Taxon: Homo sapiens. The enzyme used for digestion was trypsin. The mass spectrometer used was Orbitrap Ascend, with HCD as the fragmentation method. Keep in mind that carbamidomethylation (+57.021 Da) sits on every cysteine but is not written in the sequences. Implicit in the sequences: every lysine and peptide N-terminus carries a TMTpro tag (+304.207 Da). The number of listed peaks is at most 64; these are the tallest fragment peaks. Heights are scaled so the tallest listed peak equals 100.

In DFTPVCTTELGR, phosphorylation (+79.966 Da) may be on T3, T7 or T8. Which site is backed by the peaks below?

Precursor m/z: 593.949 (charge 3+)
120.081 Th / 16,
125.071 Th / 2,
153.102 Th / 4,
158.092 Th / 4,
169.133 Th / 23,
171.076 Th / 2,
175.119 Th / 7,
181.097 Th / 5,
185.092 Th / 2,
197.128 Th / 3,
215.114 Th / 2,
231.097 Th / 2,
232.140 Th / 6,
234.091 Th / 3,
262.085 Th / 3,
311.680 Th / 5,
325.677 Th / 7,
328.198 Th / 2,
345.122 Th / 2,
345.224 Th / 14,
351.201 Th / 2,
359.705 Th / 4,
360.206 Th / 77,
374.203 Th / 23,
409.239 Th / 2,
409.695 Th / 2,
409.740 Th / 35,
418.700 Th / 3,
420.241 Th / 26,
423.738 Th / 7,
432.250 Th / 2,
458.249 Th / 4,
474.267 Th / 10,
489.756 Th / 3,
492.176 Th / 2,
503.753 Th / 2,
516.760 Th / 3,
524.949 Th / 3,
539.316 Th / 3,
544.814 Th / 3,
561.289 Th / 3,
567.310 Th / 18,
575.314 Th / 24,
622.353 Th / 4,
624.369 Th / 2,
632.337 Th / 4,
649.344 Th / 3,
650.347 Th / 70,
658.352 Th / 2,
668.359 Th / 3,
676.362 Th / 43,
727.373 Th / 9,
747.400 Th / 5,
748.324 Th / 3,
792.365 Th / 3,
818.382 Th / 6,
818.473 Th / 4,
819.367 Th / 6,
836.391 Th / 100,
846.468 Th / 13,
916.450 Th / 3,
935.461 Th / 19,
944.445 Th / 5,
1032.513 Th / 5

Localized to T3: DFT(+79.97)PVCTTELGR. A fit to y6 at 676.362, y7 at 836.391 and y8 at 935.461 is obtained with T3 and not with T7. Judged by y5 at 575.314, y6 at 676.362 and y7 at 836.391, the fit is to T3 and not to T8.

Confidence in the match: very high, 99%
Fragment annotation: 120.081 immonium F, 158.092 y1-NH3, 169.133 PV-CO internal, 175.119 y1, 197.128 PV internal, 215.114 y2-NH3, 231.097 TE internal, 232.140 y2, 234.091 CT-CO internal, 262.085 CT internal, 328.198 y3-NH3, 345.224 y3, 409.695 y7-H2O^2, 418.700 y7^2, 420.241 b1, 474.267 y4, 492.176 CTTE internal, 516.760 y9^2, 539.316 a2, 561.289 p-H3PO4^3, 567.310 b2, 575.314 y5, 650.347 b3-H3PO4, 658.352 y6-H2O, 676.362 y6, 747.400 b4-H3PO4, 748.324 b3, 818.382 y7-H2O, 819.367 y7-NH3, 836.391 y7, 846.468 b5-H3PO4, 916.450 a5, 935.461 y8, 944.445 b5, 1032.513 y9